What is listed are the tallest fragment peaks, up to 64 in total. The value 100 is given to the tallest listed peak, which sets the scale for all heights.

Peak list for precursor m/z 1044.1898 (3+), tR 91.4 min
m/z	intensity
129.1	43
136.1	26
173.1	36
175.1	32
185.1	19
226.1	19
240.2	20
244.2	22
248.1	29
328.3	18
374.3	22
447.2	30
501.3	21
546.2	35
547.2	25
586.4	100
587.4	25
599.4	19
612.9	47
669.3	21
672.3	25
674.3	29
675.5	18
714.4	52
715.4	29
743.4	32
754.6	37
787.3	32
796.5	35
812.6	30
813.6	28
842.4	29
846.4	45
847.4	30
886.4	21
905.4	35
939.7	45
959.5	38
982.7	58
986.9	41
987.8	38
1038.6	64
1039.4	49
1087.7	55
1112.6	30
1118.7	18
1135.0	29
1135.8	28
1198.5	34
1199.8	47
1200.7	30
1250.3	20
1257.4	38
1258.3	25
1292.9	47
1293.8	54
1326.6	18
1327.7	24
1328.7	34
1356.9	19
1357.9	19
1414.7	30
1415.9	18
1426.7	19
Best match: TAMDKADELYDRVDGLLHQLTLQSNQR
Assignment confidence: almost certain
Modifications: none
Molecular formula: C132H216N40O46S
Mass error: -1.2 ppm
From protein: Puratrophin-1 (PLEKHG4, Q58EX7)
Organism: Homo sapiens
Interpreted peaks: 136.1 immonium Y | 173.1 b2 | 175.1 y1 | 612.9 y10^2 | 669.3 y11^2 | 754.6 y13^2 | 796.5 b21^3 | 812.6 b14^2 | 846.4 y7 | 847.4 y7+i | 939.7 y16^2 | 959.5 y8 | 986.9 y25^3 | 1087.7 y9 | 1199.8 y20^2 | 1250.3 b22^2 | 1257.4 y21^2 | 1292.9 y22^2 | 1356.9 y23^2 | 1414.7 b25^2 or y24^2

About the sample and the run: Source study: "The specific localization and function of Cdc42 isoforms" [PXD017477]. Sample: Homo sapiens. GFP-Trap pull-down from transfected HEK cell lysates, on-bead trypsin/LysC digestion, C18 StageTip desalting; nanoLC C18 50 cm, 100 min gradient, Orbitrap Fusion with HCD and ion-trap MS/MS; Sequest HT/Proteome Discoverer search results (.msf). Experimental condition: strain: HEK; material: cell lysate; extract: GFP-Trap immunoprecipitation, on-bead trypsin/LysC digest; time: 2 days after transfection. The enzyme used for digestion was trypsin. Run on Orbitrap Fusion, fragmented with HCD. Fragment m/z values are accurate only to about 0.5.